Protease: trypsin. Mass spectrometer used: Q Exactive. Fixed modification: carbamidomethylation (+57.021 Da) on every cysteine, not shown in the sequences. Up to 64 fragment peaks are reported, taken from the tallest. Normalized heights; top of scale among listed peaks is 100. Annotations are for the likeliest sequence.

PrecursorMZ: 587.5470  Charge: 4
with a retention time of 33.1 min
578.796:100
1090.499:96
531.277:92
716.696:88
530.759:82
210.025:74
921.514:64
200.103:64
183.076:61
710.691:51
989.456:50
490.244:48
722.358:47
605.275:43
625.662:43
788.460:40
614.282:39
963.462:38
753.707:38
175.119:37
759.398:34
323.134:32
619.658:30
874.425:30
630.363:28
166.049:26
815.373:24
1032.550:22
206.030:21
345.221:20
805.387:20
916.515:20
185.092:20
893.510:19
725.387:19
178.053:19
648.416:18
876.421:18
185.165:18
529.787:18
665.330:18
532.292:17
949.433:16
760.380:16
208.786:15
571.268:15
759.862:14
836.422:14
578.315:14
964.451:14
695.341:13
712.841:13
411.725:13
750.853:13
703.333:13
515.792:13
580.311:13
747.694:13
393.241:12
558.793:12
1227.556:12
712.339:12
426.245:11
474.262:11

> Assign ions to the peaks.
175.119 is y1 +R; 345.221 is y3 +VA; 474.262 is y4 +E; 630.363 is y6 +VG; 759.398 is y7 +E; 874.425 is y8 +D; 989.456 is y9 +D; 1090.499 is y10 +T; 1227.556 is y11 +H; 614.282 is y11++; 712.339 is y13++ +PV; 625.662 is y17+++; 716.696 is y20+++ +GTD; 200.103 is b2 +AQ; 605.275 is y11-H2O++; 703.333 is y13-H2O++; 183.076 is b2-NH3; 712.841 is y13++ M+1

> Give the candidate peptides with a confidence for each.
AQGTDVRPVPVHTDDEVGEVAR, probability 0.99

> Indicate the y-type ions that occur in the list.
y1, y3, y4, y6, y7, y8, y9, y10, y11, y13, y17 and y20.

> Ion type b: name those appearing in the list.
b2.

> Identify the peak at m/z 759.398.
At m/z 759.398: y7, corresponding to the last 7 residues (EVGEVAR), charge 1+.

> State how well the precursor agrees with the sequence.
The deviation from the calculated m/z of 587.5464 is +1.1 ppm.